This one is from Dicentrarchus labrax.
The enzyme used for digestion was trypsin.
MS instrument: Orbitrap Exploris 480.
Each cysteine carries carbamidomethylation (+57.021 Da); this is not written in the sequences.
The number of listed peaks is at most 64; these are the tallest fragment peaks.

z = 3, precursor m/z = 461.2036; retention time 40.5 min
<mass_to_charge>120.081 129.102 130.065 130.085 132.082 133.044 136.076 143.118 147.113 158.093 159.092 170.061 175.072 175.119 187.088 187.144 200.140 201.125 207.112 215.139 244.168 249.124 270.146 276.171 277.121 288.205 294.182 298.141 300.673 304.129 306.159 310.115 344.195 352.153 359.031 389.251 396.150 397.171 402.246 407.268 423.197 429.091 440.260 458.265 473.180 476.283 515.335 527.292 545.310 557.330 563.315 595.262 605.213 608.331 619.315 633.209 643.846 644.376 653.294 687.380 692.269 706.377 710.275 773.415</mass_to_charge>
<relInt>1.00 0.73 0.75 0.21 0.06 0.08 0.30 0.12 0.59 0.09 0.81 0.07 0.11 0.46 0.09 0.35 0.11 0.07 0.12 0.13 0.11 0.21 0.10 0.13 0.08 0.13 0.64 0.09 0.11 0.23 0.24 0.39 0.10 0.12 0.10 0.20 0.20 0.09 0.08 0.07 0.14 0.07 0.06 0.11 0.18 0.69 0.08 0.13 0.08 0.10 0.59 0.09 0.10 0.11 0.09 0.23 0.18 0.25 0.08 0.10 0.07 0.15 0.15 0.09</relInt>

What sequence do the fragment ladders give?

From precursor m/z 461.2036 and charge 3+, the neutral mass comes to 1380.589 Da.

y-ion series, C-terminus onward, starting at 19.018 (water plus a proton):
y1 175.119: +156.101 = R
y2 288.205: +113.086 = L/I
y3 389.251: +101.046 = T
y4 476.283: +87.032 = S
y5 563.315: +87.032 = S
Last y ion to MH+: 818.28 = unidentified residues

b series, N-terminal end first, starting from the mass of a proton (1.007):
b ion 310.115: +309.108 = unidentified residues
b ion 473.180: +163.065 = Y
b ion 633.209: +160.029 = C(+57.02)

Joining the ladders at b 633.209 and y 563.315: 186.08 = W

These singly charged ions give only part of the sequence: [309.108 Da]YCWSSTLR. L is written for L/I.

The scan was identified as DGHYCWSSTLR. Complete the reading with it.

309.108: DGH, 309.107 by calculation
Its calculated mass is 1380.588 Da, and the precursor gives 1380.589.

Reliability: high
Annotation:
133.044	immonium C(cam)
136.076	immonium Y
158.093	y1-NH3
159.092	immonium W
175.119	y1
288.205	y2
310.115	b3
389.251	y3
473.180	b4
476.283	y4
545.310	y5-H2O
563.315	y5
605.213	a5
633.209	b5